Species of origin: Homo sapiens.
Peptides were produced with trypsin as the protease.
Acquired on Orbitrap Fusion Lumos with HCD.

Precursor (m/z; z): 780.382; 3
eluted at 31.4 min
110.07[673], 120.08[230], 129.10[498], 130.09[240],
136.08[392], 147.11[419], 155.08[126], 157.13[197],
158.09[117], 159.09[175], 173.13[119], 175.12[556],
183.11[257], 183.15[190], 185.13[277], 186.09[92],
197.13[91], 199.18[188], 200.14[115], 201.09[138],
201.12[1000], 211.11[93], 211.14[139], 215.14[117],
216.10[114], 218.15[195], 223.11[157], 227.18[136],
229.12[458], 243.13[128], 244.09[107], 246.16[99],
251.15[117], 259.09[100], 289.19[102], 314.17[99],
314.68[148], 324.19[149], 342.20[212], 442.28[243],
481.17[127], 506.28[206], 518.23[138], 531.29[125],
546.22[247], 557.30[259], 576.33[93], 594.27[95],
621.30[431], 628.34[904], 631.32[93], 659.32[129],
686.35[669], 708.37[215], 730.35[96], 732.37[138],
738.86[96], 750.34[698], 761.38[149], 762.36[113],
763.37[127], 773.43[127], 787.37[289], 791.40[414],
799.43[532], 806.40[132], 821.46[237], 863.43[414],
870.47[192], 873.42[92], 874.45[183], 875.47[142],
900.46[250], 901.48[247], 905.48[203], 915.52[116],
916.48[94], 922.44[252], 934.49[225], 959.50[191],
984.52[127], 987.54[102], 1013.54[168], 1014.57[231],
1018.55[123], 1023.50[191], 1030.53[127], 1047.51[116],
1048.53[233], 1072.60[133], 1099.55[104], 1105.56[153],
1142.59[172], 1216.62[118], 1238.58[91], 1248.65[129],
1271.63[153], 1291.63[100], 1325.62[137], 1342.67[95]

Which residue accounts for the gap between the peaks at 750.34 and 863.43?
The observed gap, 113.09, agrees with the residue mass of leucine or isoleucine (L/I), 113.08.

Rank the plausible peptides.
EVLLLHNNDQDNALEDLM(ox)AR
Confidence: 99%

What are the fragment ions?
y1 at 175.12, y2 at 246.16, y4 at 506.28, y5 at 621.30, y6 at 750.34, y7 at 863.43, y19^2+ at 1105.56, b2 at 229.12, b3 at 342.20, b9 at 1048.53, b11 at 1291.63, b13^2+ at 738.86, b18^2+ at 1047.51, y1-NH3 at 158.09, y4-CH4SO at 442.28, y5-CH4SO at 557.30, y6-CH4SO at 686.35, y7-CH4SO at 799.43, y8-CH4SO at 870.47, y9-CH4SO at 984.52, b2-H2O at 211.11, b3-H2O at 324.19, b8-H2O at 915.52, b8-NH3 at 916.48, b9-H2O at 1030.53, b13-NH3^2+ at 730.35, a2 at 201.12, internal ALE at 314.17, imm H at 110.07